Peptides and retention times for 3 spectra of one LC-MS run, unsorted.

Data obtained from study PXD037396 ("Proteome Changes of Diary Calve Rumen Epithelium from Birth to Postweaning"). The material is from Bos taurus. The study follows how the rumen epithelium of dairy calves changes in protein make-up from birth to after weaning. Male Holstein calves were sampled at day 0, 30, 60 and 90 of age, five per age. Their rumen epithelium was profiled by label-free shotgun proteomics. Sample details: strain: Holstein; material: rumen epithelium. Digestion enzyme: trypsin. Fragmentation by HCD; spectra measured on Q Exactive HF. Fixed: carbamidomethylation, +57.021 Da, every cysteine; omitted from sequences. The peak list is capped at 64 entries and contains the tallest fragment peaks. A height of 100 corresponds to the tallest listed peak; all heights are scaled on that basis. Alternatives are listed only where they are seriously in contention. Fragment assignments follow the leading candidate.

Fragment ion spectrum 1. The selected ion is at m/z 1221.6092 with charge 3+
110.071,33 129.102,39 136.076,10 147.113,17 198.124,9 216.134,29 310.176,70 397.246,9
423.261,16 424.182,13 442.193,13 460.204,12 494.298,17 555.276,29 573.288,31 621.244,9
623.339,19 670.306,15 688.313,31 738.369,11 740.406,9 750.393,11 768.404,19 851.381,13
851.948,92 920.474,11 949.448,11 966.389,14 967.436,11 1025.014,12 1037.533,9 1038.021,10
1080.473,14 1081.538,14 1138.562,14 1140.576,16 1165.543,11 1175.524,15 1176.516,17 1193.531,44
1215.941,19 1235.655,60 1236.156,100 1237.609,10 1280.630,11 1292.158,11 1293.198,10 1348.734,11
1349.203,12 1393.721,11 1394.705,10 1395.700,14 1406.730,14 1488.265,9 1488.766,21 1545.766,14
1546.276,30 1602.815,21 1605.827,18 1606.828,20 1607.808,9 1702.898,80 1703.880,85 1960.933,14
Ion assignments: [(147.113, "y1"), (310.176, "y2"), (423.261, "y3"), (494.298, "y4"), (623.339, "y5"), (738.369, "y6"), (1081.538, "y9"), (1138.562, "y10"), (1395.700, "y13"), (1605.827, "y15"), (1702.898, "y16"), (851.948, "y16^2"), (920.474, "y17^2"), (1037.533, "y19^2"), (1235.655, "y23^2"), (1349.203, "y25^2"), (1406.730, "y26^2"), (1488.265, "y27^2"), (1545.766, "y28^2"), (460.204, "b4"), (573.288, "b5"), (688.313, "b6"), (851.381, "b7"), (1193.531, "b10"), (1960.933, "b17"), (129.102, "y1-H2O"), (442.193, "b4-H2O"), (555.276, "b5-H2O"), (670.306, "b6-H2O"), (1175.524, "b10-H2O"), (1176.516, "b10-NH3"), (1165.543, "a10"), (1215.941, "precursor-NH3^3"), (198.124, "int(SK-H2O)"), (216.134, "int(SK)"), (397.246, "int(PTVV)"), (110.071, "imm H"), (136.076, "imm Y"), (1236.156, "y23^2 M+1"), (1488.766, "y27^2 M+1"), (1546.276, "y28^2 M+1"), (1606.828, "y15 M+1")]
Leading candidate: EDSKLDYDNIPTVVFSHPPIGTVGLTEDEAIYK
Estimated probability: 0.99
RT (min): 53.4

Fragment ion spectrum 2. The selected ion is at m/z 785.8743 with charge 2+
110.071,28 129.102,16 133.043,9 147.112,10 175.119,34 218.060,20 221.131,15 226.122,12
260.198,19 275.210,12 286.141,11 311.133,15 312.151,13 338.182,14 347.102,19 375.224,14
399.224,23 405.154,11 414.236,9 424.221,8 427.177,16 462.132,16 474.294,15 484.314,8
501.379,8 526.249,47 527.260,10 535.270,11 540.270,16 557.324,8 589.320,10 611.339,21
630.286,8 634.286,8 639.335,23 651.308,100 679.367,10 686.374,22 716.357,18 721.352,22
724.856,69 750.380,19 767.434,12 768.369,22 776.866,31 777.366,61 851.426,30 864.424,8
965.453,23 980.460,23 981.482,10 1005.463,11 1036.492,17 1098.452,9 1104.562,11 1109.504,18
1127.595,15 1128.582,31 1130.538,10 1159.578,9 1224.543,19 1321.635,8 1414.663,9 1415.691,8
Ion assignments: [(175.119, "y1"), (535.270, "y4"), (1005.463, "y8"), (1104.562, "y9"), (1414.663, "y11"), (679.367, "b5"), (1036.492, "b8"), (405.154, "y3-NH3"), (286.141, "b2-H2O"), (776.866, "precursor-H2O^2"), (777.366, "precursor-NH3^2"), (133.043, "imm C(cam)")]
Leading candidate: RM[Oxidation]YVINNEICSR
Estimated probability: 0.99
RT (min): 19.7

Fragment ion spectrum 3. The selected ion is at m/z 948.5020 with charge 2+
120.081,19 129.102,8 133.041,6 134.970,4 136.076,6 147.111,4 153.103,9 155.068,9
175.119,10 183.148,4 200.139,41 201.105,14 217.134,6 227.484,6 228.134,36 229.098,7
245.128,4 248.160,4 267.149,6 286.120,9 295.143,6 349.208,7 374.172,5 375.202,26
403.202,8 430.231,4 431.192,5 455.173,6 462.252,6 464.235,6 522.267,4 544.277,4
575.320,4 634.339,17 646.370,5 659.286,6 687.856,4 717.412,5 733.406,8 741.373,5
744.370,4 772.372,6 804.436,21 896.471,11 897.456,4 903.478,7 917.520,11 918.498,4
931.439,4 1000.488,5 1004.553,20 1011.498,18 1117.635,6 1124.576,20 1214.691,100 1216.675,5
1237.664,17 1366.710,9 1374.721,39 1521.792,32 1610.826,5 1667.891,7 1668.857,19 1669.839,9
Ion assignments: [(175.119, "y1"), (462.252, "y4"), (646.370, "y6"), (717.412, "y7"), (804.436, "y8"), (917.520, "y9"), (1004.553, "y10"), (1117.635, "y11"), (1214.691, "y12"), (1374.721, "y13"), (687.856, "y13^2"), (1521.792, "y14"), (1668.857, "y15"), (228.134, "b2"), (375.202, "b3"), (522.267, "b4"), (200.139, "a2"), (267.149, "int(FF-CO)"), (295.143, "int(FF)"), (455.173, "int(FFC)"), (120.081, "imm F"), (133.041, "imm C(cam)")]
Leading candidate: NIFFCPLSLSAALGMVR
Estimated probability: 0.99
RT (min): 55.1